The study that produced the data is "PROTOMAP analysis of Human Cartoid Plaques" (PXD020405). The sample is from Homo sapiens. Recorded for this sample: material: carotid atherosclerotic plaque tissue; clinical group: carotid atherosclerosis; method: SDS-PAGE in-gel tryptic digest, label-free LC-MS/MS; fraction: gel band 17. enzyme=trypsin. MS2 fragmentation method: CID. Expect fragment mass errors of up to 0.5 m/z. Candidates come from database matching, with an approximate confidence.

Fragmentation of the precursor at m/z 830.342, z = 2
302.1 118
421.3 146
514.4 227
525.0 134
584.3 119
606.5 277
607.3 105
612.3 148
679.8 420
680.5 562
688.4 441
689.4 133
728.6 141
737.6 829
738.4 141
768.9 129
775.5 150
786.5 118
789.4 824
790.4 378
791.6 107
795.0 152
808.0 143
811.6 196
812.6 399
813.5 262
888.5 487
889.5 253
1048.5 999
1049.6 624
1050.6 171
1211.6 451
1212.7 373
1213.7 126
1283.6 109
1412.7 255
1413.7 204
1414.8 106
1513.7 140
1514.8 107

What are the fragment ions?
y4 = 514.4, y5 = 688.4, y6 = 789.4, y7 = 888.5, y8 = 1048.5, y8++ = 525.0, y9 = 1211.6, y9++ = 606.5, y10++ = 679.8, y11++ = 737.6, b3 = 302.1, b5 = 612.3, b10 = 1283.6, b11 = 1412.7, b12 = 1513.7, a4 = 421.3, a5 = 584.3, y5 isotope = 689.4, y6 isotope = 790.4, y7 isotope = 889.5, y8 isotope = 1049.6, y9 isotope = 1212.7, b11 isotope = 1413.7, b12 isotope = 1514.8

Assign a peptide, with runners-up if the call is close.
1. GEDFYC[Carbamidomethyl]VTC[Propionamide]HETK - probable

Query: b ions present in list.
b3, b5, b10, b11 and b12.

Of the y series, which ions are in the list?
y4, y5, y6, y7, y8, y9, y10 and y11.

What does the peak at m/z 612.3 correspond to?
At m/z 612.3: b5, corresponding to the first 5 residues (GEDFY), charge 1+.